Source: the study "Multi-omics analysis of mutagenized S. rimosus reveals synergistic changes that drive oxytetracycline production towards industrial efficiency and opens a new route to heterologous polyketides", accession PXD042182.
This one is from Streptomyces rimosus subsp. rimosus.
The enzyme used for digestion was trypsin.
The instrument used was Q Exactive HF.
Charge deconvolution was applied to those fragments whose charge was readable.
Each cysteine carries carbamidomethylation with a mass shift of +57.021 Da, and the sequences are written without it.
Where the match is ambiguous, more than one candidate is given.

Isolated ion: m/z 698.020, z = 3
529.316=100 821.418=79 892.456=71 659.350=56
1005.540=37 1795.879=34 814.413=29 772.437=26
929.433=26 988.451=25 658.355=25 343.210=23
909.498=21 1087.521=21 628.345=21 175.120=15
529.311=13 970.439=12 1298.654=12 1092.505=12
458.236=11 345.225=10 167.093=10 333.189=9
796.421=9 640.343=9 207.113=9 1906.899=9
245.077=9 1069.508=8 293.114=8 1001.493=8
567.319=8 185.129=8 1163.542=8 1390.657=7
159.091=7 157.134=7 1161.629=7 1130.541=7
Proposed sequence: AAATTQGSGWGVLAYEPVTGR, 90%
Modifications: none
Elemental formula: C92H142N26O30
Calculated mass: 2091.0385 Da
Cleavages seen: 9 of 20
Protein's organism: Streptomyces rimosus
Observed mass: 2091.038 Da
What each peak is: 157.134 LA-CO internal, 159.091 immonium W, 175.120 y1, 185.129 LA internal, 293.114 YE internal, 333.189 y3, 529.311 y5, 640.343 y6-H2O, 658.355 y6, 821.418 y7, 892.456 y8, 970.439 b11-H2O, 988.451 b11, 1005.540 y9, 1069.508 b12-H2O, 1087.521 b12, 1161.629 y11